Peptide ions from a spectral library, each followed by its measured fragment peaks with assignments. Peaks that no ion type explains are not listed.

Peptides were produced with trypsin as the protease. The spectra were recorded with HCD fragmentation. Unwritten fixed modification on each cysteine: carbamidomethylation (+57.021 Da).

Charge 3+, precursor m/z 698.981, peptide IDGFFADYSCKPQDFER
<pre>
(120.081 100) "imm(F)"
(136.076 14) "imm(Y)"
(175.119 9) "y1"
(201.124 14) "a2"
(226.119 7) "y3 2+"
(229.119 14) "b2"
(286.140 11) "b3"
(320.124 14) "int(DGF)"
(451.232 9) "y3"
(665.301 12) "y10 2+"
(758.331 12) "y12 2+"
(791.369 35) "y6"
(831.865 13) "y13 2+"
(933.907 7) "y15 2+"
(991.425 7) "y16 2+"
(1166.525 9) "y9"
</pre>
Confidence: 99%

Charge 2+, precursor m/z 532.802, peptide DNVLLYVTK
<pre>
(129.102 79) "y1-H2O"
(130.086 17) "y1-NH3"
(136.075 100) "imm(Y)"
(147.113 42) "y1"
(212.066 11) "b2-H2O"
(230.077 69) "b2"
(248.161 27) "y2"
(510.294 22) "y4"
(623.371 26) "y5"
(736.461 34) "y6"
(835.529 12) "y7"
</pre>
Confidence: 99%

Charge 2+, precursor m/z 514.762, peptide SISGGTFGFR
<pre>
(120.081 6) "imm(F)"
(145.060 2) "int(SG)"
(158.092 2) "y1-NH3"
(173.129 100) "a2"
(175.119 10) "y1"
(183.113 2) "b2-H2O"
(201.124 19) "b2"
(202.082 2) "int(SGG)"
(288.155 1) "b3"
(362.182 3) "y3-NH3"
(379.210 3) "y3"
(509.250 2) "y4-NH3"
(526.275 6) "y4"
(627.323 3) "y5"
(684.345 6) "y6"
(741.369 15) "y7"
(810.386 5) "y8-H2O"
(811.376 3) "y8-NH3"
(828.399 89) "y8"
</pre>
Confidence: 99%